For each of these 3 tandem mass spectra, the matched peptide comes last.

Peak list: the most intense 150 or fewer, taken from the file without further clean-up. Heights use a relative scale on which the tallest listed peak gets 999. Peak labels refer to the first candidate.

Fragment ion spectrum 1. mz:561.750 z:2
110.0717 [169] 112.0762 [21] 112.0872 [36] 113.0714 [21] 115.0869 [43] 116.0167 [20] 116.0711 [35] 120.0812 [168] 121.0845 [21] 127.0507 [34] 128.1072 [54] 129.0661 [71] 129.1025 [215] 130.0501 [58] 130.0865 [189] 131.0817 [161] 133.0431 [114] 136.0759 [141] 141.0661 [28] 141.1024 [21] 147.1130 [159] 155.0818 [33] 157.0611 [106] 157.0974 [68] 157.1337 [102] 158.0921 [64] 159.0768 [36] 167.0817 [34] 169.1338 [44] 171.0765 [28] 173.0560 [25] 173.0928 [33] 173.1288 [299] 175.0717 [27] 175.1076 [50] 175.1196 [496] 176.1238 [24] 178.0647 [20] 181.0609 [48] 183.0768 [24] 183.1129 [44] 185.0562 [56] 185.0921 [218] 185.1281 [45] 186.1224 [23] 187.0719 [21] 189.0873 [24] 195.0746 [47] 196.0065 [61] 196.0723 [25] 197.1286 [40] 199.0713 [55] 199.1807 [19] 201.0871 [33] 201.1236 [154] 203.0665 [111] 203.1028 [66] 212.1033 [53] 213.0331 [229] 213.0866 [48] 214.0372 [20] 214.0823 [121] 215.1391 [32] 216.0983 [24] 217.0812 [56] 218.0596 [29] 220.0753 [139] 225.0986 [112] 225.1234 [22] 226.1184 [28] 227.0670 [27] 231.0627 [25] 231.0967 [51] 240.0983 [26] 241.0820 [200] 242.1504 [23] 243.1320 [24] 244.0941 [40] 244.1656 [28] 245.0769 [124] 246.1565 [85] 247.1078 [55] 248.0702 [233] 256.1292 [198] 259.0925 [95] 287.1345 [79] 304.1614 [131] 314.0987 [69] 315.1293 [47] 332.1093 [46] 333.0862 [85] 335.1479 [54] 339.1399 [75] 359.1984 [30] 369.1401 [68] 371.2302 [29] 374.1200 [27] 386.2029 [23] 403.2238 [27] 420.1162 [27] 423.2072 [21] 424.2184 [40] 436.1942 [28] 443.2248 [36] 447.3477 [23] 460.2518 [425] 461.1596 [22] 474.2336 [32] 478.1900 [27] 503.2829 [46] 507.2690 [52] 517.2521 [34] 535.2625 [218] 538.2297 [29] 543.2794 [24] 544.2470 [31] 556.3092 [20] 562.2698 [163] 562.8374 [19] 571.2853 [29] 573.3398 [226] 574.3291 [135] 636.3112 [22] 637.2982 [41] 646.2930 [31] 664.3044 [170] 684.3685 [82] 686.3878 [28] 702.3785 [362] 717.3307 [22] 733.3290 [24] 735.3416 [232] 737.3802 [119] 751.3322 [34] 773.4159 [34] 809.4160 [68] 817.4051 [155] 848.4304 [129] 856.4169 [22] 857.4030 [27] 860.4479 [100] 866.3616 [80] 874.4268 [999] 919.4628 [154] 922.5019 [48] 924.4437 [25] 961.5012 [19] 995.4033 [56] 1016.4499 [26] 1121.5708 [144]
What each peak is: 175.12: y1, 304.16: y2, 460.25: y4, 573.34: y5, 702.38: y6, 817.41: y7, 874.43: y8, 248.07: b2, 420.12: b4, 158.09: y1-NH3, 287.13: y2-NH3, 386.20: y3-NH3, 443.22: y4-NH3, 556.31: y5-NH3, 684.37: y6-H2O, 856.42: y8-H2O, 857.40: y8-NH3, 1016.45: y9-H2O, 220.08: a2, 333.09: internal-C[+57.0215]GD, 112.09: immonium R-NH3, 133.04: immonium C(cam), 176.12: y1+i
Best candidate: SC[+57.0215]GDELGVER picked at isotope +1 - 0.99
Modified residues: carbamidomethylation on C2; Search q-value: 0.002

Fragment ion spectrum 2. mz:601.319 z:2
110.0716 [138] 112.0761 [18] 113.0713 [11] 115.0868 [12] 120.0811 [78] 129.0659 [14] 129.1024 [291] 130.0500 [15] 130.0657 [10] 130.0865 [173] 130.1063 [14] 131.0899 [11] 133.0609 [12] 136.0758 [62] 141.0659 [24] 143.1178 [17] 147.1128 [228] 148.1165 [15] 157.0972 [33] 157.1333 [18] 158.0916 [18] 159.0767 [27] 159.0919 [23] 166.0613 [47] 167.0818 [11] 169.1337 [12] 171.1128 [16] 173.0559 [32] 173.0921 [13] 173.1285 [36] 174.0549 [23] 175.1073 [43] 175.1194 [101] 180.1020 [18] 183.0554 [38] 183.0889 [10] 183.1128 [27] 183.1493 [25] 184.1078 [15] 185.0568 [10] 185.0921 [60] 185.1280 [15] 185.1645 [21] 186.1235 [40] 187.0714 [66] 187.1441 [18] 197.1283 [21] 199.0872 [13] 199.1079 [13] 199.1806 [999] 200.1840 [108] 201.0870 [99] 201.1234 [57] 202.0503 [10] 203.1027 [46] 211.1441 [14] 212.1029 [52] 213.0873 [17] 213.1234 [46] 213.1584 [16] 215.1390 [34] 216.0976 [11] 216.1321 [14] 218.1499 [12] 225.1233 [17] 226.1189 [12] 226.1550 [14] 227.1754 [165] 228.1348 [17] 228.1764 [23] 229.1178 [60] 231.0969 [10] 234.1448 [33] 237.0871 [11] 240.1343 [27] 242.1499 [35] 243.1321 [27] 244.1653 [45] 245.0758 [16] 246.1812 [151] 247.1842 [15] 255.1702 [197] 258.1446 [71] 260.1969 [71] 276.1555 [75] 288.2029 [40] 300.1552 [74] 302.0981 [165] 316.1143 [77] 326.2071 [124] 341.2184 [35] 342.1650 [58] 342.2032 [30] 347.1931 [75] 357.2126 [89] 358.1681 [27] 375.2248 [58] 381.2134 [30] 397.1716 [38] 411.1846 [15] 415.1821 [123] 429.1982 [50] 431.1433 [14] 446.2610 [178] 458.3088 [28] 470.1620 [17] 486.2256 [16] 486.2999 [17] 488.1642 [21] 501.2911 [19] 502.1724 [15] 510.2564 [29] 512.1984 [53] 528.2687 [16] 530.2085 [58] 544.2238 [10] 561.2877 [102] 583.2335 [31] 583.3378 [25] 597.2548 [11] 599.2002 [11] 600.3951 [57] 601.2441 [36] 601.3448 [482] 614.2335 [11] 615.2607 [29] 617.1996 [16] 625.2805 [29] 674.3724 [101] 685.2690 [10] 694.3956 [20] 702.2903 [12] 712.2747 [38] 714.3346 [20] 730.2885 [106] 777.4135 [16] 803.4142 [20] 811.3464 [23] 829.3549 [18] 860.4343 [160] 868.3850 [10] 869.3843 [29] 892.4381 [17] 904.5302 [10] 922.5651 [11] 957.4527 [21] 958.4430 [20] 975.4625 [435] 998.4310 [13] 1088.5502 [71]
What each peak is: 147.11: y1, 246.18: y2, 375.22: y3, 446.26: y4, 561.29: y5, 674.37: y6, 803.41: y7, 860.43: y8, 975.46: y9, 1088.55: y10, 227.18: b2, 342.20: b3, 528.27: b5, 129.10: y1-H2O, 130.09: y1-NH3, 357.21: y3-H2O, 957.45: y9-H2O, 958.44: y9-NH3, 381.21: b4-H2O, 510.26: b5-H2O, 199.18: a2, 159.08: internal-GE-CO, 173.06: internal-DG, 173.09: internal-AE-CO, 187.07: internal-GE, 201.09: internal-AE, 201.12: internal-ID-CO, 215.14: internal-EL-CO, 225.12: internal-EL-H2O, 229.12: internal-ID, 243.13: internal-EL, 300.16: internal-GEL, 302.10: internal-DGE, 316.11: internal-DAE, 415.18: internal-IDGE, 429.20: internal-ELDA, 131.09: y1-NH3+i, 148.12: y1+i, 200.18: a2+i, 228.18: b2+i, 247.18: y2+i
Best candidate: IIDGELDAEVK - 0.99
Modified residues: none; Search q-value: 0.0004

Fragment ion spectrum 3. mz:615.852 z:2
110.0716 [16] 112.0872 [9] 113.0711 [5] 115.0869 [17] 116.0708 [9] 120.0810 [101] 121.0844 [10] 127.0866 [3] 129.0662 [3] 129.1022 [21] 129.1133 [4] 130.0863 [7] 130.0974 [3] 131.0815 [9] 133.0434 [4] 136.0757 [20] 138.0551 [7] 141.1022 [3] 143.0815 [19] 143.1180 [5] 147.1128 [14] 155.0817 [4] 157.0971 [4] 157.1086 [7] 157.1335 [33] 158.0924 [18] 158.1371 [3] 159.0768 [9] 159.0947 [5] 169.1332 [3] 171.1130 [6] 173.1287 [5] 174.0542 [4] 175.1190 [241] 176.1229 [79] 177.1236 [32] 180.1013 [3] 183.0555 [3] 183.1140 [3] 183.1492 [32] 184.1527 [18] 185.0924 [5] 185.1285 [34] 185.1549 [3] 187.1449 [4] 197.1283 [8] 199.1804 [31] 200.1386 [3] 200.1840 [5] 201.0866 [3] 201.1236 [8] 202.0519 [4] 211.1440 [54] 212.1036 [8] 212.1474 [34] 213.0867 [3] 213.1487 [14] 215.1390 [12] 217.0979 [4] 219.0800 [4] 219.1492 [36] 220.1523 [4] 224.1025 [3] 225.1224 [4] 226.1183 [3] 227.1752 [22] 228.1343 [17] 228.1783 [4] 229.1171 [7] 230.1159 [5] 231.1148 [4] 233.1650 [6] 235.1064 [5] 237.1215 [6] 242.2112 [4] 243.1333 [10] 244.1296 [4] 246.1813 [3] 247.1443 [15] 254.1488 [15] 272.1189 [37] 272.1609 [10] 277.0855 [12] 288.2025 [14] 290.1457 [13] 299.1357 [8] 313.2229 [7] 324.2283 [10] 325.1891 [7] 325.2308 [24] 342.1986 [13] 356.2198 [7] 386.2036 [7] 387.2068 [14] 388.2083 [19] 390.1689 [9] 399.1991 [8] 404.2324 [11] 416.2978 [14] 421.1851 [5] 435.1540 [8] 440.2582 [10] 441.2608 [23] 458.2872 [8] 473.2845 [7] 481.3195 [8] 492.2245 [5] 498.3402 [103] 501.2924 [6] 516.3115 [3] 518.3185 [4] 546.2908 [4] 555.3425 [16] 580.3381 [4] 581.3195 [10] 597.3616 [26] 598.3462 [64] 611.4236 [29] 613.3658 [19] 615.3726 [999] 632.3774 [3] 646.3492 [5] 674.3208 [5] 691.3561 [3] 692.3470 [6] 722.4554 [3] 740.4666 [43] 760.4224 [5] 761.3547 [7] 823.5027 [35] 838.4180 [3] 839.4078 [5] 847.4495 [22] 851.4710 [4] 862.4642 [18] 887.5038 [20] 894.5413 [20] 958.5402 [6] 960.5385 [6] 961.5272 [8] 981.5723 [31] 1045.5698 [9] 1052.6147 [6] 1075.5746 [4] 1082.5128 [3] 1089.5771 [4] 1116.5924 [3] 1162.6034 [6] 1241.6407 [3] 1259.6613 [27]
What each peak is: 175.12: y1, 288.20: y2, 498.34: y4, 611.42: y5, 740.47: y6, 887.50: y7, 958.54: y8, 1045.57: y9, 185.13: b2, 272.16: b3, 157.11: y1-H2O, 158.09: y1-NH3, 722.46: y6-H2O, 823.50: y7-CH4SO, 894.54: y8-CH4SO, 981.57: y9-CH4SO, 1052.61: y10-CH4SO, 254.15: b3-H2O, 325.19: b4-H2O, 157.13: a2, 212.10: internal-ASA-H2O, 230.12: internal-ASA, 324.23: internal-IPL, 390.17: internal-M[+15.9949]EI, 435.15: internal-SAM[+15.9949]E, 112.09: immonium R-NH3, 129.11: immonium R, 158.14: a2+i, 159.09: y1-NH3+i, 176.12: y1+i
Best candidate: LASAM[+15.9949]EIPLLR picked at isotope +1 - 0.99
Modified residues: oxidation on M5; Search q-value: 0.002

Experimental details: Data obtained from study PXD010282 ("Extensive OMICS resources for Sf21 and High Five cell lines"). Species in the dataset: Spodoptera frugiperda and Trichoplusia ni. Digest: trypsin. Note that fragments of known charge are reported as if singly charged.